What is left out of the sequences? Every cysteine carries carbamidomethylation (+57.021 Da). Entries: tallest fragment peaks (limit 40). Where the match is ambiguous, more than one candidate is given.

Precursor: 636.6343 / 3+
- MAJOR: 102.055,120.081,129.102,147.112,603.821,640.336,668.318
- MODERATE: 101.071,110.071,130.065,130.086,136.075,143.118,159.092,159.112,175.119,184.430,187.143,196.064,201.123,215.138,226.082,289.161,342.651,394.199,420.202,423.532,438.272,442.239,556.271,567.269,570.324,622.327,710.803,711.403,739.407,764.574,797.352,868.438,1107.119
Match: ARVDPTVENEETFMNR
Confidence: 99%
Molecular formula: C79H126N24O29S | Error: -1.7 ppm | Share of listed intensity explained: 48% | Bonds covered: 9 of 15 | From protein: Mortality factor 4-like protein 1 (Morf4l1, P60762) | Protein positions: 177-192 | Taxon: Mus musculus | Precursor neutral mass: 1906.881 Da
Fragment matches: 120.081 -> imm(F); 640.336 -> b6; 668.318 -> y5; 102.055 -> imm(E); 420.202 -> y3; 797.352 -> y6; 739.407 -> b7; 567.269 -> y4; 442.239 -> b4; 175.119 -> y1; 622.327 -> b6-H2O; 201.123 -> int TV; 289.161 -> y2; 556.271 -> b10^2

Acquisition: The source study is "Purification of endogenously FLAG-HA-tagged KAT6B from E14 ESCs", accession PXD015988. The biological material was derived from Mus musculus. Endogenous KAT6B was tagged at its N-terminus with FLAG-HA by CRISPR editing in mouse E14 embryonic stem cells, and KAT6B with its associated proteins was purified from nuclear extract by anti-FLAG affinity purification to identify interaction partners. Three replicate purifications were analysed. Proteolysis was carried out with trypsin. The peptide ions were fragmented by HCD; the mass spectrometer was Orbitrap Fusion Lumos.